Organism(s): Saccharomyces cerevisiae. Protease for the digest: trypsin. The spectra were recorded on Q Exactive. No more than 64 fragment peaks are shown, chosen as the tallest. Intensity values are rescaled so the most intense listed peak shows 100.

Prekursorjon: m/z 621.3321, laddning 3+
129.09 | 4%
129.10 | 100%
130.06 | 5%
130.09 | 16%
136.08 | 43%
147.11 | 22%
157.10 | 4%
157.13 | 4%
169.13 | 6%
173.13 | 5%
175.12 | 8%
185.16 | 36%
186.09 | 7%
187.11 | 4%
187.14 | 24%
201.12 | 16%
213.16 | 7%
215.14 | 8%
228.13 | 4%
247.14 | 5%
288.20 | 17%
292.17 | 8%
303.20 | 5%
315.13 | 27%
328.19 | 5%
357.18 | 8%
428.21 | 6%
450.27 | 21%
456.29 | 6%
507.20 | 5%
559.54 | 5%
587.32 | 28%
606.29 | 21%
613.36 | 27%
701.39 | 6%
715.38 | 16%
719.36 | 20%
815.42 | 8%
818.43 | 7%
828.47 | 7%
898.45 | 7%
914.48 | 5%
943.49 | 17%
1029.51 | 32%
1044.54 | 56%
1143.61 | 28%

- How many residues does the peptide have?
  16 residues long.

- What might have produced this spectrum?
  1. YKANEIVTDLQHFGVK	firm

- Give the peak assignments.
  {"147.11": "y1", "303.20": "y3", "450.27": "y4", "587.32": "y5", "715.38": "y6", "828.47": "y7", "943.49": "y8", "1044.54": "y9", "1143.61": "y10", "292.17": "b2", "606.29": "b5", "719.36": "b6", "818.43": "b7", "129.10": "y1-H2O", "130.09": "y1-NH3", "157.10": "internal GV", "173.13": "internal VT-CO", "185.16": "internal IV-CO", "186.09": "internal AN", "201.12": "internal VT", "213.16": "internal IV", "315.13": "internal ANE", "357.18": "internal NEI", "428.21": "internal ANEI", "136.08": "immonium Y"}